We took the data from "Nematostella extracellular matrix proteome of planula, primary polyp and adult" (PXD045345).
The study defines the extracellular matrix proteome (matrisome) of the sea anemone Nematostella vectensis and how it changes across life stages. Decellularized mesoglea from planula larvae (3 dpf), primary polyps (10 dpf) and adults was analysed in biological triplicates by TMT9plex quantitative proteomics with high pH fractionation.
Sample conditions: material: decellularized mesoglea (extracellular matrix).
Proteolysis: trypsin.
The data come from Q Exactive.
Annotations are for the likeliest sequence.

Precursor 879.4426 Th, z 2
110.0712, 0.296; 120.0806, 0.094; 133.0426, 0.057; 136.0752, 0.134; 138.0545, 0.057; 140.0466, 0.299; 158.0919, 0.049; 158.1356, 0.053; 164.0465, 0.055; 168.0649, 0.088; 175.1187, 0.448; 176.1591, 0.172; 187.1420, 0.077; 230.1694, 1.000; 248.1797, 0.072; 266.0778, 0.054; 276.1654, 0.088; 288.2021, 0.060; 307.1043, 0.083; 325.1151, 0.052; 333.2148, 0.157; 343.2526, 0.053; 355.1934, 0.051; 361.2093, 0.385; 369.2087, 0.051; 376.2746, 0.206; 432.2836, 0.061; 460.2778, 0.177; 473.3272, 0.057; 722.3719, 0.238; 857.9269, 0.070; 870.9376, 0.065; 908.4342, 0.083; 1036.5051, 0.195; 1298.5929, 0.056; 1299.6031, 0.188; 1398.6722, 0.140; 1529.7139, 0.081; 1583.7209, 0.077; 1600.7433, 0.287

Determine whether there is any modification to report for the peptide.
Modified: yes (a TMT 6/10/11-plex tag on the N-terminus and carbamidomethylation on C8).

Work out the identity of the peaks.
175.1187 y1, 288.2021 y2, 1036.5051 y9, 1298.5929 y11, 361.2093 b1, 460.2778 b2, 722.3719 b4, 908.4342 b6, 158.0919 y1-NH3, 333.2148 a1, 432.2836 a2, 120.0806 Imm-F, 133.0426 Imm-C(cam), 230.1694 whole tag

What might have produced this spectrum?
[+229.1629]-MVFDGETC[+57.0215]SLTIR
Posterior probability: 0.99

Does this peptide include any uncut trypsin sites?
None present.

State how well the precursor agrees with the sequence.
From the calculated m/z, 879.4418, an error of +0.9 ppm follows.